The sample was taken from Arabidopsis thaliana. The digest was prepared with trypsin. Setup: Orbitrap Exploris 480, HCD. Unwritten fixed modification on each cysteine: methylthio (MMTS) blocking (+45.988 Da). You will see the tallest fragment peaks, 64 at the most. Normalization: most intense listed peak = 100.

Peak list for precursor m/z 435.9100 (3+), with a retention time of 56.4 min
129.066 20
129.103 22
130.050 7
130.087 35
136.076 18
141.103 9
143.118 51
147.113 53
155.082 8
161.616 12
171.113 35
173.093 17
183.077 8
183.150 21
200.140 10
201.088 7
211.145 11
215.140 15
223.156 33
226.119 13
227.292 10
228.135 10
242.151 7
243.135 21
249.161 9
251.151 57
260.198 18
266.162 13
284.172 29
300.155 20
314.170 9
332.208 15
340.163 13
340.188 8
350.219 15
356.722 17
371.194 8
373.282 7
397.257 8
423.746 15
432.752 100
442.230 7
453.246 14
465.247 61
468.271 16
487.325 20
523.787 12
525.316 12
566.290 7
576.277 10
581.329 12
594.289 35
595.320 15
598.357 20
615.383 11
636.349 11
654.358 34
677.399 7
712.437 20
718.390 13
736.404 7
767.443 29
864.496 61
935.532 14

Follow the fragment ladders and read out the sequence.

A precursor at m/z 435.9100 with charge 3+ means a neutral mass of 1304.708 Da.

y ions in order from the C-terminus, measured from water plus a proton (19.018):
y1 147.113: +128.095 = K
y2 284.172: +137.059 = H
y3 397.257: +113.085 = L/I
y4 525.316: +128.059 = Q
y5 654.358: +129.042 = E
y6 767.443: +113.085 = L/I
y7 864.496: +97.053 = P
y8 935.532: +71.036 = A
Last y ion to MH+: 370.18 = a gap of unknown composition

Start at 1.007 (a proton) and follow the b series from the N-terminus:
b ion 129.066: +128.059 = tentatively Q, or A + G, order unknown
b ion 242.151: +113.085 = L/I
b ion 371.194: +129.043 = E
b ion 442.230: +71.036 = A

Result: [128.059 Da]LEAPLEQLHK, incomplete where a mass is shown. L stands for leucine or isoleucine, which have the same mass.

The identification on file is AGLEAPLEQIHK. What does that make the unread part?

Gap 128.059 -> AG (128.059)
The whole peptide comes to 1304.709 Da, against 1304.708 measured.

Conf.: 99%
Fragment matches: 147.113 y1, 284.172 y2, 397.257 y3, 525.316 y4, 654.358 y5, 767.443 y6, 864.496 y7, 432.752 y7++, 935.532 y8, 468.271 y8++, 129.066 b2, 242.151 b3, 371.194 b4, 442.230 b5, 129.103 y1-H2O, 130.087 y1-NH3, 266.162 y2-H2O, 636.349 y5-H2O, 423.746 y7-H2O++, 523.787 y9-H2O++, 300.155 internal GLE, 314.170 internal LEA, 340.188 internal PLE, 581.329 internal PLEQI, 718.390 internal PLEQIH